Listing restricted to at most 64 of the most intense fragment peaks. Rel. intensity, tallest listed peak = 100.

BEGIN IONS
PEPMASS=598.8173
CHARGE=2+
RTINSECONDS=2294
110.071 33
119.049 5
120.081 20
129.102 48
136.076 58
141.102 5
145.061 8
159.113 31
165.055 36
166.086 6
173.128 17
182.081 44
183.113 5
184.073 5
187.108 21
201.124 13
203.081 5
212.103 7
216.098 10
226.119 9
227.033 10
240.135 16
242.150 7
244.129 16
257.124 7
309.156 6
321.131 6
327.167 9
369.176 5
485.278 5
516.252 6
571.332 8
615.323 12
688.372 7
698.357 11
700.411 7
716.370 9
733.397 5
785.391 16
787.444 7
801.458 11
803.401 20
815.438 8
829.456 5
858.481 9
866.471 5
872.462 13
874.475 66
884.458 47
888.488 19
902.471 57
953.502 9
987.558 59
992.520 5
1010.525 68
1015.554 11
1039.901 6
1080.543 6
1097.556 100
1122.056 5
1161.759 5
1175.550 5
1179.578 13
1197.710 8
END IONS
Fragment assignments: {"imm Y": 136.076, "int(SG)": 145.061, "a2": 159.113, "int(IS-28)": 173.128, "y1": 182.081, "int(IS-18)": 183.113, "b2": 187.108, "int(IS)": 201.124, "int(SQ)": 216.098, "b3-18": 226.119, "b3": 244.129, "b6": 615.323, "a8": 787.444, "b8": 815.438, "y7": 866.471, "a9": 874.475, "b9-18": 884.458, "b9": 902.471, "y8": 953.502, "a10": 987.558, "y9-18": 992.520, "y9": 1010.525, "b10": 1015.554, "y10-17": 1080.543, "y10": 1097.556}
Leading candidate: VSGSQRISSIY
How sure: 99%
Modified residues: none; Calculated monoisotopic mass: 1195.6197 Da; Bond coverage: 8 of 10; Residues the ladder does not order: Q5-R6, I7-S8

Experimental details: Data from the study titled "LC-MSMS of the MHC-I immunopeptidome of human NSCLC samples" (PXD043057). Source species: Homo sapiens. Conditions of this sample: material: lung tumor tissue; clinical group: non-small cell lung carcinoma; extract: MHC class I immunoprecipitation (W6/32), eluted peptides. Digestion enzyme: none used. Recorded on orbitrap.